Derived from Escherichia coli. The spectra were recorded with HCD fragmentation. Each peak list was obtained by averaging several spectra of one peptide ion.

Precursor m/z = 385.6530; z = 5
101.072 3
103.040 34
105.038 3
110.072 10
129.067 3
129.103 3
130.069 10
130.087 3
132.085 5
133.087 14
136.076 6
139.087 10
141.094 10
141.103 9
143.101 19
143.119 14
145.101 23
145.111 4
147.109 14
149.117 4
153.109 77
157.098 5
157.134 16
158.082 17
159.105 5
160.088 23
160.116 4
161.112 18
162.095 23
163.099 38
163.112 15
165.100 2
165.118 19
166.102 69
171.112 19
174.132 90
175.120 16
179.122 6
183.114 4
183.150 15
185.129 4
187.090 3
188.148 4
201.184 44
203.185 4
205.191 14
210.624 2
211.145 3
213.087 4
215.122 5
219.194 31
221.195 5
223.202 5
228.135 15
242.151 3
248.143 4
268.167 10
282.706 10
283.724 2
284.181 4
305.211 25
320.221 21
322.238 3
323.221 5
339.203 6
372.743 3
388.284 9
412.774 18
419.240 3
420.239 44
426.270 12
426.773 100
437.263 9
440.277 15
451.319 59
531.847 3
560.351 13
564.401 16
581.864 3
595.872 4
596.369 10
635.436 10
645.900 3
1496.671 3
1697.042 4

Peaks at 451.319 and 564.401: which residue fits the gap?
Subtraction gives 113.082, which matches the residue mass of leucine or isoleucine (L/I) (113.084).

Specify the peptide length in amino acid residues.
10 residues in total.

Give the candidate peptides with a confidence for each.
* [iTRAQ8plex]-DK[iTRAQ8plex]PLGAVALK[iTRAQ8plex], 99%

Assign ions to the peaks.
426.773: b2 2+
451.319: y1
420.239: b1
305.211: tag ion
564.401: y2
228.135: internal GAV
560.351: b5 2+
268.167: internal PLG
635.436: y3
282.706: y2 2+
339.203: internal PLGA
595.872: b6 2+
242.151: internal LGA
531.847: b4 2+